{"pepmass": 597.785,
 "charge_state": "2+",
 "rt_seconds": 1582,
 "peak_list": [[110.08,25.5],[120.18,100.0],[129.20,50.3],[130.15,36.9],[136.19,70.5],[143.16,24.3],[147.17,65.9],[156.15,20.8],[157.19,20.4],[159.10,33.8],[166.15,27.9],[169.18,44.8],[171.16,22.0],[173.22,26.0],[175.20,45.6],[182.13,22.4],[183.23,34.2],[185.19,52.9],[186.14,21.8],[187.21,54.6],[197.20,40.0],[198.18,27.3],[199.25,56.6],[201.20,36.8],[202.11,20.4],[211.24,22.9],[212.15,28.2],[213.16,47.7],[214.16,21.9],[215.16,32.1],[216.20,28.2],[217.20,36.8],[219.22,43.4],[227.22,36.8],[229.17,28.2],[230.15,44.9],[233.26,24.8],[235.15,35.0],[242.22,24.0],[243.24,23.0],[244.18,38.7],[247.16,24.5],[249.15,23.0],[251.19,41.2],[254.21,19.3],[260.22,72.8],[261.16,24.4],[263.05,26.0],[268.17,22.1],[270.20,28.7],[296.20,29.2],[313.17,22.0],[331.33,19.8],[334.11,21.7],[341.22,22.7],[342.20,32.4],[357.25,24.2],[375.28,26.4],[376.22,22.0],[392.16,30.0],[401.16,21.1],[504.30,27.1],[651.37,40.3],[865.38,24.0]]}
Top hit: DNTNVFEDIK
ID confidence: 0.99
Modifications: none
Chemical formula: C51H79N13O20
Theoretical neutral mass: 1193.5564 Da
Bond coverage: 7 of 9
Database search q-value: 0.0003
Protein: Nucleoporin p58/p45 isoform X1 (LOC725896, A0A7M7FYR4)
Protein's organism: Apis mellifera
Order taken from the database: D1-N2, N4-V5
Peak annotations: 120.18 is imm F; 129.20 is y1-H2O; 147.17 is y1; 212.15 is b2-H2O; 213.16 is b2-NH3; 230.15 is b2; 242.22 is y2-H2O; 260.22 is y2; 313.17 is b3-H2O; 331.33 is b3; 357.25 is y3-H2O; 375.28 is y3; 504.30 is y4; 651.37 is y5

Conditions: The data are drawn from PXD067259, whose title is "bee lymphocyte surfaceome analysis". Source species: Apis mellifera. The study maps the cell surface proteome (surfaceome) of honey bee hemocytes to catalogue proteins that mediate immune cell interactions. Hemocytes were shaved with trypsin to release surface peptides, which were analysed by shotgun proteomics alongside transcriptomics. Hemolymph hemocytes pelleted, washed with EDTA-DPBS or EDTA-ABC, cell-surface shaving with trypsin 1 h at 37°C, supernatant further digested 16 h, Omix tip cleanup; nano LC (uPAC column) on Orbitrap Exploris 240, 60 min DDA shotgun. The sample: material: hemocytes; extract: cell-surface tryptic shaving peptides. The proteins were cleaved with trypsin. Spectra were recorded on Orbitrap Exploris 240 using HCD fragmentation. Fragments were measured at unit resolution, so match them within 0.5 m/z.